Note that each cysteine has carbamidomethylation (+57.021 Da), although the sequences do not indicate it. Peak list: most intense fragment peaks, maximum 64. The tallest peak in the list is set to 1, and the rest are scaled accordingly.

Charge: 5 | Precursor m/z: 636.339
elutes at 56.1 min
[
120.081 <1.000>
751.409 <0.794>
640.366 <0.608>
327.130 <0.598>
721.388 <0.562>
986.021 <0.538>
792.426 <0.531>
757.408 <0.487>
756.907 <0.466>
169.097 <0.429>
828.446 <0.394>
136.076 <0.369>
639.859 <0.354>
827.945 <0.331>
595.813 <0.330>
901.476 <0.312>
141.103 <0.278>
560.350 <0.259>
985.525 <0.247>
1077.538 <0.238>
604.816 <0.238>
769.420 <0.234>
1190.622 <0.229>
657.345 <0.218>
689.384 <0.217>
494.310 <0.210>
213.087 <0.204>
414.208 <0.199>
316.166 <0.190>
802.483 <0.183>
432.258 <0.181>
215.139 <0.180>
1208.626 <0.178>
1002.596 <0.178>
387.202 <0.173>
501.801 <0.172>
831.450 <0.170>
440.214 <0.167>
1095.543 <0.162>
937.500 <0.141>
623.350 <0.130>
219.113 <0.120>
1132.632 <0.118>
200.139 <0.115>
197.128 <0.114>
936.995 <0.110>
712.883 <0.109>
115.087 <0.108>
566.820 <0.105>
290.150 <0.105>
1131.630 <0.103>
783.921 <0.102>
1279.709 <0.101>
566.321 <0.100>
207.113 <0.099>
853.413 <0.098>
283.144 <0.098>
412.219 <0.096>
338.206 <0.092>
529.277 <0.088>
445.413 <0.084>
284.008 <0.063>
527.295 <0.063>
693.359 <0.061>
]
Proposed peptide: EILREQPDNIPAFAAAYFESLLEKREK [very high]
Modifications: none; Molecular formula: C144H225N37O44; Bonds covered: 15 of 26; Source protein: Sperm surface protein Sp17 (SPA17, Q15506); Observed mass: 3176.659 Da; Order not fixed by the main ion series: E1-Q6, P7-N9, S20-L21, L22-E23, R25-K27
Marked peaks: {"120.08": "Imm-F", "136.08": "Imm-Y", "141.10": "int(PA-CO)", "169.10": "int(PA)", "213.09": "int(PD)", "215.14": "a2", "219.11": "int(AF)", "290.15": "int(AFA)", "316.17": "int(PAF)", "327.13": "int(PDN)", "338.21": "b3-H2O", "387.20": "int(PAFA)", "414.21": "int(REQ)", "432.26": "y3", "440.21": "int(PDNI)", "494.31": "b4-H2O", "501.80": "y8++", "527.30": "int(LREQ)", "529.28": "int(PAFAAA)", "560.35": "y4", "566.32": "y9++", "566.82": "y9++ M+1", "595.81": "b10-H2O++", "604.82": "b10++", "623.35": "b5-H2O", "639.86": "y10++", "657.35": "y17+++", "712.88": "y11-NH3++", "721.39": "y11++", "751.41": "b6-H2O", "756.91": "y12++", "757.41": "y12++ M+1", "769.42": "b6", "783.92": "y13-NH3++", "792.43": "y13++", "802.48": "y6", "827.95": "y14++", "828.45": "y14++ M+1", "901.48": "y15++", "937.00": "y16++", "937.50": "y16++ M+1", "985.53": "y17++", "986.02": "y17++ M+1", "1002.60": "y8", "1077.54": "b9-H2O", "1095.54": "b9", "1131.63": "y9", "1132.63": "y9 M+1", "1190.62": "b10-H2O", "1208.63": "b10"}

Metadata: Species of origin: Homo sapiens. The enzyme used for digestion was trypsin. Note that fragmentation was by HCD.